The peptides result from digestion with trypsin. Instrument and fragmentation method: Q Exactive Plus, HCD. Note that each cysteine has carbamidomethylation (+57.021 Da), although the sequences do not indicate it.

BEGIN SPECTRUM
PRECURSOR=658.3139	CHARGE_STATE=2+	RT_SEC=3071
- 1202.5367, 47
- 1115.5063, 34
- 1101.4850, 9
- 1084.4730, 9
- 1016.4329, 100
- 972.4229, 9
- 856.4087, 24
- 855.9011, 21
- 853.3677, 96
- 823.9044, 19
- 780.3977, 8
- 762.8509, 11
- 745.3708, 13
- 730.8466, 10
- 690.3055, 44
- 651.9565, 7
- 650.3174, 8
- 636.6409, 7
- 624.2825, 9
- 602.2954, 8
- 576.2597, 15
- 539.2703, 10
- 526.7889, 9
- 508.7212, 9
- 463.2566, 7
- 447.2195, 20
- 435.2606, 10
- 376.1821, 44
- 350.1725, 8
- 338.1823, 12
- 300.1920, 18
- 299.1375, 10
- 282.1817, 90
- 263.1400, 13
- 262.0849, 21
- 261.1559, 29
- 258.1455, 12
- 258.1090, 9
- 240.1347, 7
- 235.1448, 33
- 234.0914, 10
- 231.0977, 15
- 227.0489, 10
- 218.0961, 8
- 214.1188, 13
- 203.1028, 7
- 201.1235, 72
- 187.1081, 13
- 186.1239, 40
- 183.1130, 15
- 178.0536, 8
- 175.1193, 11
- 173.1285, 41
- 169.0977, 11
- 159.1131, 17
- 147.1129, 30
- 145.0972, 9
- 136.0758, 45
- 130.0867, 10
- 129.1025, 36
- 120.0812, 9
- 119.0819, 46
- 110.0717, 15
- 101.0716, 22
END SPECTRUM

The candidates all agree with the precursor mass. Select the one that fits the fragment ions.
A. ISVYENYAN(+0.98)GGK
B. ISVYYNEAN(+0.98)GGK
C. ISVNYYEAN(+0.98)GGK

The answer is B. How many b and y ions match? 12 for A, 14 for B and 11 for C.

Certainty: confident, 99%
Fragment ions: y_9 (1016.4329); y_8 (853.3677); b_3-18 (282.1817); b_2 (201.1235); y_11 (1202.5367); imm Y (136.0758); y_7 (690.3055); y_4 (376.1821); a_2 (173.1285); y_2-18 (186.1239); y_1-18 (129.1025); y_10 (1115.5063); VY-28 internal (235.1448); y_1 (147.1129); y_3 (261.1559); y_5 (447.2195); b_3 (300.1920); b_2-18 (183.1130); y_6 (576.2597); VY internal (263.1400); y_2-17 (187.1081); y_1-17 (130.0867); a_4 (435.2606); y_9^2 (508.7212); SVY internal (350.1725); b_4 (463.2566)